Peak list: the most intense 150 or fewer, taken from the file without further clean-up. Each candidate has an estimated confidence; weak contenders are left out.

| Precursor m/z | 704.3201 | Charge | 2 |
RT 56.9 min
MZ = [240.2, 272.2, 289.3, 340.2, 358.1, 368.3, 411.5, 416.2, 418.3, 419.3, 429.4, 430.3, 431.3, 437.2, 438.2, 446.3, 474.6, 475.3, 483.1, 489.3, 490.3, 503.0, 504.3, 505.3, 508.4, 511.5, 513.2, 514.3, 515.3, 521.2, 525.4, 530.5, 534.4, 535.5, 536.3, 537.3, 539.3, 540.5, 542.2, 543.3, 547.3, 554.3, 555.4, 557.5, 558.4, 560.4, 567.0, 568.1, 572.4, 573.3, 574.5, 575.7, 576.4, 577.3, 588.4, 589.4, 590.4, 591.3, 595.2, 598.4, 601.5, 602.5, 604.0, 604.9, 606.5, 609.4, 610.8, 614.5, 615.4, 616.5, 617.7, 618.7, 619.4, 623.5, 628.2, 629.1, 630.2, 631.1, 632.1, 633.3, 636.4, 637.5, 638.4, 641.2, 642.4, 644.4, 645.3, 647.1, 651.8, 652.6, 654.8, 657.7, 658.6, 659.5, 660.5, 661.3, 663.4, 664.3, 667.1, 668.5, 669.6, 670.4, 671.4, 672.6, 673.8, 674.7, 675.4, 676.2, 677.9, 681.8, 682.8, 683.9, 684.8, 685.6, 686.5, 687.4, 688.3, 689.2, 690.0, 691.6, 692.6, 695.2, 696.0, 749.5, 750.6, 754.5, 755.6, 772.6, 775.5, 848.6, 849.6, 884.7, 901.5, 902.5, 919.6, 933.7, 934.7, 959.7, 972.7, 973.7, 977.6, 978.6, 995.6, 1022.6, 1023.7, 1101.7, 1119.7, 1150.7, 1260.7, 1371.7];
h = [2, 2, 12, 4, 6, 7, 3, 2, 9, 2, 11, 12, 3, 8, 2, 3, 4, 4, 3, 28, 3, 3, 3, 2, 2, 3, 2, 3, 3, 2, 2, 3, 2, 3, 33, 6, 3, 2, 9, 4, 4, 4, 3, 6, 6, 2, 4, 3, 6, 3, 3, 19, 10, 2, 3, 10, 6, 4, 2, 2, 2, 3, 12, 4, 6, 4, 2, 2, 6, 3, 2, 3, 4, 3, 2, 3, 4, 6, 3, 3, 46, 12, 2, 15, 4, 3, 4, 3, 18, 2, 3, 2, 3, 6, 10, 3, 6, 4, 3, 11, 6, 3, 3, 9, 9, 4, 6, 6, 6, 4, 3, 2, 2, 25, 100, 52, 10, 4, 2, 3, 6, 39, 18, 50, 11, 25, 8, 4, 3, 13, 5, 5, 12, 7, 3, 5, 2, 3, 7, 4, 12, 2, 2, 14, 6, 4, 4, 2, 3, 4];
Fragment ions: {"289.3": "y2 +NR", "418.3": "y3 +E", "489.3": "y4 +A", "636.4": "y5 +M[Oxidation]", "749.5": "y6 +I", "848.6": "y7 +V", "1022.6": "y8 +C[Propionamide]", "1150.7": "y9 +Q", "560.4": "b4", "919.6": "b7 +VIM[Oxidation]", "272.2": "y2-NH3", "1260.7": "y10-H2O", "240.2": "b2-H2O", "368.3": "b3-H2O", "542.2": "b4-H2O", "754.5": "b6-H2O", "901.5": "b7-H2O", "1101.7": "b9-H2O", "695.2": "precursor-H2O++", "419.3": "y3 iso1", "490.3": "y4 iso1", "637.5": "y5 iso1", "750.6": "y6 iso1", "755.6": "b6-H2O iso1", "849.6": "y7 iso1", "1023.7": "y8 iso1"}
Proposed sequence: EQQC[Propionamide]VIM[Oxidation]AENR [0.90]
Modifications: propionamide on C4 and oxidation on M7
Error: -1.8 ppm
Matched intensity: 30%
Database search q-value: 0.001
Order not shown by the fragments: E1-Q2, N10-R11

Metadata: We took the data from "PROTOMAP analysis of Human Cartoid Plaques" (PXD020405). The sample under study is from Homo sapiens. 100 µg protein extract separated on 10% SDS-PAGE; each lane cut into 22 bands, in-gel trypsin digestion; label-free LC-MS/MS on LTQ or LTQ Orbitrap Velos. Experimental condition: material: carotid atherosclerotic plaque tissue; clinical group: carotid atherosclerosis; method: SDS-PAGE in-gel tryptic digest, label-free LC-MS/MS; fraction: gel band 5. Digestion: trypsin. Fragmentation type: CID. The fragment scans are low resolution (about ±0.5 m/z).